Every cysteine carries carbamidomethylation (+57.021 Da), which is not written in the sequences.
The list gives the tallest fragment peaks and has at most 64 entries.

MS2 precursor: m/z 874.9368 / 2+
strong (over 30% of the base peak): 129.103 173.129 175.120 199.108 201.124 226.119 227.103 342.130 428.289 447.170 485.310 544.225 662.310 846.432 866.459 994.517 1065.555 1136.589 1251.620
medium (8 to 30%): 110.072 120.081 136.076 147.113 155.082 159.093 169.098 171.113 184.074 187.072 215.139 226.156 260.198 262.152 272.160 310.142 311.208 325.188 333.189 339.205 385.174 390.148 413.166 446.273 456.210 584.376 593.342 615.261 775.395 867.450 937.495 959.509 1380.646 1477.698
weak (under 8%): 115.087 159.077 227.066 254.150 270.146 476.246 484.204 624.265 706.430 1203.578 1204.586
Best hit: IGTPEDAAGACLFLASR (confidence 99%)
PTMs: only the fixed ones
Formula: C75H121N21O25S
Calculated monoisotopic mass: 1747.8563 Da
Precursor mass error: +1.6 ppm
Intensity explained: 42%
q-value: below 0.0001
Source protein: Short chain dehydrogenase/reductase family protein (NCU01399, Q7S762)
Observed mass: 1747.859 Da
Fragment ions: imm(F) = 120.081, b2 = 171.113, y1 = 175.120, b3-H2O = 254.150, y2 = 262.152, b3 = 272.160, y3 = 333.189, PED internal = 342.130, GTPE internal = 385.174, PEDA internal = 413.166, y4 = 446.273, PEDAA internal = 484.204, y5 = 593.342, y6 = 706.430, y7 = 866.459, y8 = 937.495, y9 = 994.517, y10 = 1065.555, y11 = 1136.589, y12 = 1251.620

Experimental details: Biological source: Neurospora crassa. Sample details: strain: FGSC 2489; genotype: wild type; medium: Vogel's salts, pre-grown on 2% sucrose; treatment: D-xylose; dose: 2 mM; time: 2 minute. Digest: trypsin. Spectra from Q Exactive.